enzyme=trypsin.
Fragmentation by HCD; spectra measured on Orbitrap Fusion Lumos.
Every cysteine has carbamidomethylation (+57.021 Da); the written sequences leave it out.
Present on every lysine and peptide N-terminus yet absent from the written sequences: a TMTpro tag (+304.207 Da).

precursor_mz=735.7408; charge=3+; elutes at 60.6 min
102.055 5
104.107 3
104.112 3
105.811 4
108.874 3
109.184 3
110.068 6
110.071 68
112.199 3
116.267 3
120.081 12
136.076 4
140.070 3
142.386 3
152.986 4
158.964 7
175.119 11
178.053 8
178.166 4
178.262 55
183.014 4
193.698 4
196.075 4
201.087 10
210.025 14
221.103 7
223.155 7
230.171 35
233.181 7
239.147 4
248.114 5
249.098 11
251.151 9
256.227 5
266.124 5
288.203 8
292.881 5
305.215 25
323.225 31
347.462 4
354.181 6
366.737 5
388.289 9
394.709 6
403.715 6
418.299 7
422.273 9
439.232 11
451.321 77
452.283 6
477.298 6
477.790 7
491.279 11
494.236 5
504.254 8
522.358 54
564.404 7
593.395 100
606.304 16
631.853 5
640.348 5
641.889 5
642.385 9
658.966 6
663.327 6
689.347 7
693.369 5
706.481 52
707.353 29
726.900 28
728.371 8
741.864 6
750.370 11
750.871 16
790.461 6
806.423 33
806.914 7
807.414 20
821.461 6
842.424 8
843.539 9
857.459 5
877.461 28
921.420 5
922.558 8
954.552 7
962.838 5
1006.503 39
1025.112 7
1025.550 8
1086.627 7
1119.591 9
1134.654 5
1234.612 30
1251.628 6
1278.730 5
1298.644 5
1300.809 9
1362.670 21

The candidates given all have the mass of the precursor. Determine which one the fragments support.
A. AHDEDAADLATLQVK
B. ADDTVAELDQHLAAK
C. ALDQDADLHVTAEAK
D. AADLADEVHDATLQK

B: ADDTVAELDQHLAAK.

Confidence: 99%
Annotation: [(102.055, "E immonium"), (110.071, "H immonium"), (201.087, "internal AE"), (223.155, "internal HL-CO"), (251.151, "internal HL"), (266.124, "internal QH"), (305.215, "cleaved tag"), (422.273, "y5++"), (451.321, "y1"), (477.790, "y6-NH3++"), (491.279, "b2"), (494.236, "internal LDQH"), (522.358, "y2"), (593.395, "y3"), (606.304, "b3"), (689.347, "b4-H2O"), (706.481, "y4"), (707.353, "b4"), (750.370, "b11++"), (750.871, "b11++ isotope"), (806.423, "b5"), (806.914, "b12++"), (842.424, "b13++"), (843.539, "y5"), (877.461, "b6"), (1006.503, "b7"), (1086.627, "y7"), (1119.591, "b8"), (1234.612, "b9"), (1362.670, "b10")]